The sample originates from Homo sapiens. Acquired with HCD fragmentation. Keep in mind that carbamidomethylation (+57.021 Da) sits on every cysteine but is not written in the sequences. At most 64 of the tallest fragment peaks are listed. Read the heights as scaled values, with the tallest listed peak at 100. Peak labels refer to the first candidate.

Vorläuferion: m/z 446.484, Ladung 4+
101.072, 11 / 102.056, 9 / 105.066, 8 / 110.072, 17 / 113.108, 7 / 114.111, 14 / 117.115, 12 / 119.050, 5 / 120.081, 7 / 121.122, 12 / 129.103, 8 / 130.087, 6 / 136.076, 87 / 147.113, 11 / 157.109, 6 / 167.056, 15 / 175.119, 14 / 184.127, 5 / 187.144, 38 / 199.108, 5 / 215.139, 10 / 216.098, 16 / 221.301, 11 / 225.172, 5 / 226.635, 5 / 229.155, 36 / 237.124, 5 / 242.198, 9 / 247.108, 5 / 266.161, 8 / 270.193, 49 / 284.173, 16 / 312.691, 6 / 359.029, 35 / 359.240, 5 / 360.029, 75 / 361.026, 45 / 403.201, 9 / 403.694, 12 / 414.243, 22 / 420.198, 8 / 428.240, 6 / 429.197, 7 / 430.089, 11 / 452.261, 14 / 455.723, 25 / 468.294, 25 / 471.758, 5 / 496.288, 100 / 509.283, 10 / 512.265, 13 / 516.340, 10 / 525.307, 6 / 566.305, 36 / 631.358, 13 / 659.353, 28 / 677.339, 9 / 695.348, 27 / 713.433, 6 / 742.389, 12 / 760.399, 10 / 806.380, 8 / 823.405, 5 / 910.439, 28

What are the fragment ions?
147.113 (y1), 284.173 (y2), 452.261 (y4), 226.635 (y4^2+), 509.283 (y5), 566.305 (y6), 695.348 (y7), 823.405 (y8), 910.439 (y9), 455.723 (y9^2+), 512.265 (y10^2+), 270.193 (b2), 184.127 (b3^2+), 496.288 (b4), 659.353 (b5), 760.399 (b6), 129.103 (y1-H2O), 130.087 (y1-NH3), 266.161 (y2-H2O), 677.339 (y7-H2O), 806.380 (y8-NH3), 403.201 (y8-H2O^2+), 403.694 (y8-NH3^2+), 175.119 (b3-H2O^2+), 742.389 (b6-H2O), 428.240 (b7-H2O^2+), 471.758 (b8-H2O^2+), 242.198 (a2), 468.294 (a4), 631.358 (a5), 187.144 (internal TL-CO), 215.139 (internal TL), 216.098 (internal SQ), 101.072 (Imm-Q), 102.056 (Imm-E), 110.072 (Imm-H), 136.076 (Imm-Y)

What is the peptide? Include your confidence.
RLPEYTLSQEGGPAHK
How sure: high
Other possibilities: none

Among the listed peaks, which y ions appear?
y1, y2, y4, y5, y6, y7, y8, y9 and y10.

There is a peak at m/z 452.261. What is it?
The peak at m/z 452.261 comes from y4, that is, the last 4 residues (PAHK), charge 1+.